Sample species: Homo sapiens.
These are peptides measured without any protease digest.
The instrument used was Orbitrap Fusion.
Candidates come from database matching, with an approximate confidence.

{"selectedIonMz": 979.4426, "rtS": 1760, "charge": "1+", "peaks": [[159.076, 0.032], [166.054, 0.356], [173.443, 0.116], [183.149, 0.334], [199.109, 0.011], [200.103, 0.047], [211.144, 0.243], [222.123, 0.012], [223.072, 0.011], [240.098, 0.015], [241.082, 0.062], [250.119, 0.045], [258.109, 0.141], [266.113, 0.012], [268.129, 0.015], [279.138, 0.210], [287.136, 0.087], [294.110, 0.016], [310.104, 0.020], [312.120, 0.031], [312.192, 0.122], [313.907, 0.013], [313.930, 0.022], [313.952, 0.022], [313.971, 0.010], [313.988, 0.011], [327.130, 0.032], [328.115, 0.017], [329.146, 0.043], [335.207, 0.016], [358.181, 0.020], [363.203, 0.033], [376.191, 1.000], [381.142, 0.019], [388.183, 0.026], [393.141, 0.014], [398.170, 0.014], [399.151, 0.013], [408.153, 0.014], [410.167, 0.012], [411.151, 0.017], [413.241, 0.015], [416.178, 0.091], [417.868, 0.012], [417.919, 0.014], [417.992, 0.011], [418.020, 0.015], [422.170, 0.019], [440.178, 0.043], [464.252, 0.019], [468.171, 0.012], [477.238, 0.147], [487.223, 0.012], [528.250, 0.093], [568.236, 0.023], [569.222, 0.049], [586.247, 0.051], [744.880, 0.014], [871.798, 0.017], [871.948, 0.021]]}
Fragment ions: 159.076 -> b2, 166.054 -> y1, 183.149 -> int. PI-28, 199.109 -> int. TP, 200.103 -> int. AQ, 211.144 -> int. PI, 240.098 -> int. QE-18, 258.109 -> int. QE, 279.138 -> y2, 287.136 -> b3, 312.192 -> y3-64, 329.146 -> int. AQE, 358.181 -> y3-18, 376.191 -> y3, 388.183 -> a4, 398.170 -> b4-18, 399.151 -> b4-17, 413.241 -> y4-64, 416.178 -> b4, 477.238 -> y4, 586.247 -> b6-18
Sequence: SAQESTPIM[Oxidation], probability 99%
Chemical formula: C39H66N10O17S
Calculated mass: 978.4328 Da
Share of listed intensity explained: 76%
Bond coverage: 7 of 8
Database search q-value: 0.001
Source protein: BAR/IMD domain-containing adapter protein 2 (BAIAP2, Q9UQB8)
Protein positions: 291-299
Species: Homo sapiens
Observed mass: 978.435 Da
Order not shown by the fragments: S1-A2